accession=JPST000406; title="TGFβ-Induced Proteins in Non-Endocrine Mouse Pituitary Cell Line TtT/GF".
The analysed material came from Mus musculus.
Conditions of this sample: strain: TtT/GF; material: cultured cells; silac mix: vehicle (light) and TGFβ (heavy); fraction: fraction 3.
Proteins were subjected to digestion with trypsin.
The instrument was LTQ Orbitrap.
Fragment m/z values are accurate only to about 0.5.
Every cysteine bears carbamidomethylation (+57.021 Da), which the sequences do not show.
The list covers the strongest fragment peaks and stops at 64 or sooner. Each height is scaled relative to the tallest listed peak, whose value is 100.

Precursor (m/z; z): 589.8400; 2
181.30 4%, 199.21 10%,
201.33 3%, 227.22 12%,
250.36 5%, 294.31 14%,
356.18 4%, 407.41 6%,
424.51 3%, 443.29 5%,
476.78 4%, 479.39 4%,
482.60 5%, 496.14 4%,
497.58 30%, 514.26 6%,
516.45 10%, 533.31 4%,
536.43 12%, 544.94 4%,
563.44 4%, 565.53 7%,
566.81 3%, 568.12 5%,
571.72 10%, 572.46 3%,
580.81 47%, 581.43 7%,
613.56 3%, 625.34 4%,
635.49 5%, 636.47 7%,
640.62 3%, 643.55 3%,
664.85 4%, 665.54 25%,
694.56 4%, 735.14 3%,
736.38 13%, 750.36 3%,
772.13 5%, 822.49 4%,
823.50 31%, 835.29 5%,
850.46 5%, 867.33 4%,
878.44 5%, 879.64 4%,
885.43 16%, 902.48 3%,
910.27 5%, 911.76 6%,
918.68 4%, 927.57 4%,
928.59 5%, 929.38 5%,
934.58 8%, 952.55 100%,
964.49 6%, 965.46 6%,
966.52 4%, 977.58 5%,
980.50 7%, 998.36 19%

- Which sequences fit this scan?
  LIESAEELIR(+6) - 99%

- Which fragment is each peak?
  y8 at 952.55 | parent-H2O++ at 580.81 | y7 at 823.50 | y5 at 665.54 | b9 at 998.36 | b8 at 885.43 | y2 at 294.31 | y6 at 736.38 | y4 at 536.43 | b2 at 227.22 | a2 at 199.21 | y8-H2O at 934.58 | b9-H2O at 980.50 | b5 at 514.26 | y3 at 407.41 | b4 at 443.29 | b3 at 356.18 | b6-H2O at 625.34 | y1 at 181.30 | b6 at 643.55

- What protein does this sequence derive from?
  DnaJ homolog subfamily C member 3 (Dnajc3, Q91YW3), residues 271 to 280.